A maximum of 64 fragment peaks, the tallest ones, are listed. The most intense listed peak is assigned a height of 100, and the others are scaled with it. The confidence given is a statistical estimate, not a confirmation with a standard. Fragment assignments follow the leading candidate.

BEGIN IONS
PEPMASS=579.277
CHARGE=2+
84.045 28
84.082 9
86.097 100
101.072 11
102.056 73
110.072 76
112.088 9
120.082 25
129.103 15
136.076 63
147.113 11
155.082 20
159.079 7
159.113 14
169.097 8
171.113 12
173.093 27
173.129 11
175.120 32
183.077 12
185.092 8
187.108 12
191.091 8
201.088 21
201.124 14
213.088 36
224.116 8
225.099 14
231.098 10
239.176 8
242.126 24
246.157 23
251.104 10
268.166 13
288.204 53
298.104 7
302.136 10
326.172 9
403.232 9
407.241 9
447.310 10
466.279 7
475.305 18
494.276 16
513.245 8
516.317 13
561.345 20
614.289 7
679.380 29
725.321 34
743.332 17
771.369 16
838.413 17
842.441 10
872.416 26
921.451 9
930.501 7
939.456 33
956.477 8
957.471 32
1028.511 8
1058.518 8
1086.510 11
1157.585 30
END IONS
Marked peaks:
y1 175.12
y2 288.20
y3 403.23
y4 516.32
y5 679.38
y6 842.44
y7 957.47
y8 1028.51
b2 201.09
y7-H2O 939.46
b2-H2O 183.08
b3-H2O 298.10
a1 102.06
a2 173.09
imm(E-H2O) 84.05
imm(L/I) 86.10
imm(R-NH3) 112.09
imm(Y) 136.08
Putative IDs: {"EADYYIDLR": 0.99}
Modifications: none | Calculated monoisotopic mass: 1156.5401 Da | Share of listed intensity explained: 44% | Cleavages seen: 8 of 8 | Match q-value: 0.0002 | Species: Streptomyces rimosus | Order taken from the database: none

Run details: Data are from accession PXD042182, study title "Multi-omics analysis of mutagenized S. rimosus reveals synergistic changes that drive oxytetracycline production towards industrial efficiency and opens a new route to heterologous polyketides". The analysed material came from Streptomyces rimosus subsp. rimosus. Proteolysis: trypsin. The instrument in this experiment was Q Exactive HF. These are deconvoluted peaks, so an ion of higher charge, the precursor included, can appear at its 1+ m/z.